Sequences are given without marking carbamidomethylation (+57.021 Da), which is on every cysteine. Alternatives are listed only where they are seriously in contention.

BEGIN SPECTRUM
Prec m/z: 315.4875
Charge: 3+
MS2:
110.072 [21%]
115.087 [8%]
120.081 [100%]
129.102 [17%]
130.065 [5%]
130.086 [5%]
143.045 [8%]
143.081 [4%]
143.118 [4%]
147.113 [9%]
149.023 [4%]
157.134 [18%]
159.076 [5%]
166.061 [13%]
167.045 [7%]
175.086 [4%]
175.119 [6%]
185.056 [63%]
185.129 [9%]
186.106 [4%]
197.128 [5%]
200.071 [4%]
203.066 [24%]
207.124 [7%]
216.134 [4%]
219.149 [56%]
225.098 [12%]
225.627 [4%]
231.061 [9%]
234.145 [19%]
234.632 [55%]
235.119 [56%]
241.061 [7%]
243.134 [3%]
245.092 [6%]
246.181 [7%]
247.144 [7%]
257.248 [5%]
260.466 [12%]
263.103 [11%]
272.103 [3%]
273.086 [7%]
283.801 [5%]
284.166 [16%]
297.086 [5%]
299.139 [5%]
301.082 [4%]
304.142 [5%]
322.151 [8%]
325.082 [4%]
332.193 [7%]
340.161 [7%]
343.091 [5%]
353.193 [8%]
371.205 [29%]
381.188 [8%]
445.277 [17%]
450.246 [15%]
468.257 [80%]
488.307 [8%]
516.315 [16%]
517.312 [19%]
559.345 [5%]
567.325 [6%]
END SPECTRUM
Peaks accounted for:
147.113: y1
234.145: y2
371.205: y3
186.106: y3++
468.257: y4
234.632: y4++
567.325: y5
284.166: y5++
231.061: b2
129.102: y1-H2O
130.086: y1-NH3
216.134: y2-H2O
353.193: y3-H2O
450.246: y4-H2O
225.627: y4-H2O++
203.066: a2
197.128: internal VP
207.124: internal PH-CO
219.149: internal FV-CO
225.098: internal HS
235.119: internal PH
247.144: internal FV
263.103: internal DF
304.142: internal PHS-H2O
322.151: internal PHS
110.072: imm. H
120.081: imm. F
Hits:
1. DDFVPHSK, probability 99%
Modified residues: none
Elemental formula: C42H61N11O14
Explained intensity: 65%
Bonds covered: 6 of 7
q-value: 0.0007
Protein: Thiol:disulfide interchange protein (C7S16_3149, A0AAW9D4P2)
Order not shown by the fragments: none

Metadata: Species listed for the study: Homo sapiens and Burkholderia thailandensis. The study applies BONCAT labelling (azidonorleucine incorporated through an engineered methionyl-tRNA synthetase, then biotin click chemistry and streptavidin enrichment) to Burkholderia thailandensis. It profiles the bacterial proteome during infection of A549 human lung epithelial cells and compares it with bacterial monoculture in LB. Input lysates and enriched eluates were analysed, with three biological replicates per condition for the quantitative comparison. Sample conditions: extract: total lysate (input); fraction: gel band 9. Digestion: trypsin. The mass spectrometer used for acquisition was Q Exactive.